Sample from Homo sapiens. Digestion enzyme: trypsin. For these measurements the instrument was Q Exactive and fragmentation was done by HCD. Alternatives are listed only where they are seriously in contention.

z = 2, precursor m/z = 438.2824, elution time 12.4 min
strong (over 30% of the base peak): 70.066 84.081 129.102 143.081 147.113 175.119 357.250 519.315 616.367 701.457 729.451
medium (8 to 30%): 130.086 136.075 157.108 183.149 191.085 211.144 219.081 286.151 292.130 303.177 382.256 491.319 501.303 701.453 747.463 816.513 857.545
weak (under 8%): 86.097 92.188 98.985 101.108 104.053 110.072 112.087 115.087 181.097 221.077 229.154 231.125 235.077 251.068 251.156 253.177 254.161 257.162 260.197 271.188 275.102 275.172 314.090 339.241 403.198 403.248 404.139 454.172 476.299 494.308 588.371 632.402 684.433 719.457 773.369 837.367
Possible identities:
* RPKHPIK, 99%
Modifications: none | Molecular formula: C40H70N14O8 | Mass error: +0.2 ppm | Backbone bonds with an ion: 6 of 6 | Protein's organism: Bos taurus | Neutral mass: 874.550 Da | Termini: one end was not made by the enzyme
Explained peaks: {"70.07": "Imm-P", "84.08": "Imm-K-NH3", "86.10": "Imm-L/I", "101.11": "Imm-K", "110.07": "Imm-H", "112.09": "Imm-R-NH3", "129.10": "y1-H2O", "130.09": "y1-NH3", "147.11": "y1", "183.15": "int PI-CO", "211.14": "int PI", "251.16": "b4-H2O++", "254.16": "b2", "260.20": "y2", "339.24": "y3-H2O", "357.25": "y3", "382.26": "b3", "476.30": "y4-H2O", "491.32": "a4", "494.31": "y4", "501.30": "b4-H2O", "519.32": "b4", "588.37": "a5", "616.37": "b5", "701.46": "a6", "719.46": "y6", "729.45": "b6"}